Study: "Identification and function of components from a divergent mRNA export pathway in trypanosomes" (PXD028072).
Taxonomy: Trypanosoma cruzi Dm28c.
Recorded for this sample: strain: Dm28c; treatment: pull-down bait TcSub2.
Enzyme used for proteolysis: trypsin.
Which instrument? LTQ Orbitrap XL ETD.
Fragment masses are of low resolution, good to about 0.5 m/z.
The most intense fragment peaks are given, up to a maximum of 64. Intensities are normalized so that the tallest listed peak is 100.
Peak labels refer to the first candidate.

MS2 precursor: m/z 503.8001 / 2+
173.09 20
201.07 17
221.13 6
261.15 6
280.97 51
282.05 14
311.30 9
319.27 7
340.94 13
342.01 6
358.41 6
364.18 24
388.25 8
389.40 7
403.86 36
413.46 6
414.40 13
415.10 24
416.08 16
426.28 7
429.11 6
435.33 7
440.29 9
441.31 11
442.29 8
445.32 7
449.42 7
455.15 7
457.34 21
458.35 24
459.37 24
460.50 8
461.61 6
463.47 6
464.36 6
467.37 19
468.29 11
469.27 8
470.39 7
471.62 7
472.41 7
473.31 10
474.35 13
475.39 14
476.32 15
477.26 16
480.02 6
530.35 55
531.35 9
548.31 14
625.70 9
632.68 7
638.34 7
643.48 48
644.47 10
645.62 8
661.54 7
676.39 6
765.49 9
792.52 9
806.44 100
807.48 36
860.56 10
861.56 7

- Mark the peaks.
  806.44 y7
530.35 y5
643.48 y6
403.86 y7 2+
807.48 y7 13C
364.18 b3
173.09 a2
201.07 b2
477.26 b4
548.31 b5
441.31 y4-H2O
644.47 y6 13C
860.56 b8
531.35 y5 13C
861.56 b8 13C
676.39 b6

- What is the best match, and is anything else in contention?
  SLYIAQALK [0.99]